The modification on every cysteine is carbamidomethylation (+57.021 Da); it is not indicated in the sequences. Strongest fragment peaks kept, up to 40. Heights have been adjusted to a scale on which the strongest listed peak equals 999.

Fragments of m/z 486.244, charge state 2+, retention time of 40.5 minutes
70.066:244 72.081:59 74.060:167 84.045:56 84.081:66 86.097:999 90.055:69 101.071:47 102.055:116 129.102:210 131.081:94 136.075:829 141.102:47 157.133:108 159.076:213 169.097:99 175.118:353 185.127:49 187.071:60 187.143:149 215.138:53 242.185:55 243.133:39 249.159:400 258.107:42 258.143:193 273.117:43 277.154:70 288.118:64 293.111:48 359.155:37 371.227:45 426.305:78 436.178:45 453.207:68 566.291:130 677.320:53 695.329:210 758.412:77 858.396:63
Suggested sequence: LYEIYDR
Match probability: 0.99
Mods: none
Backbone bonds with an ion: 5 of 6
Protein match: Putative Proteasome, alpha subunit (NITMOv2_0804, A0A0K2G8P9)
Location: 50-56
Residues whose order the peaks leave open: Y5-D6
Peak annotations: y1 175.12; y3 453.21; y4 566.29; y5 695.33; y6 858.40; b2 277.15; y2-NH3 273.12; y3-NH3 436.18; y5-H2O 677.32; a2 249.16; internal-EI-CO 215.14; internal-EI 243.13; internal-YE 293.11; imm E-H2O 84.05; imm L/I 86.10; imm E 102.06; imm Y 136.08

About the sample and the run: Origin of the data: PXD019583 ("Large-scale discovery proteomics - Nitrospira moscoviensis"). The sample was obtained from Nitrospira moscoviensis. Conditions of this sample: run type: fraction series; strain: M-1; genome: NZ_CP011801.1; material: cells; medium: NOB mineral salts medium with nitrite; setting: membrane bioreactor, steady state; extract: soluble protein fraction, high pH reversed-phase fractionated; fraction: high pH fraction 3. Protease: trypsin. Mass spectrometer: Q Exactive.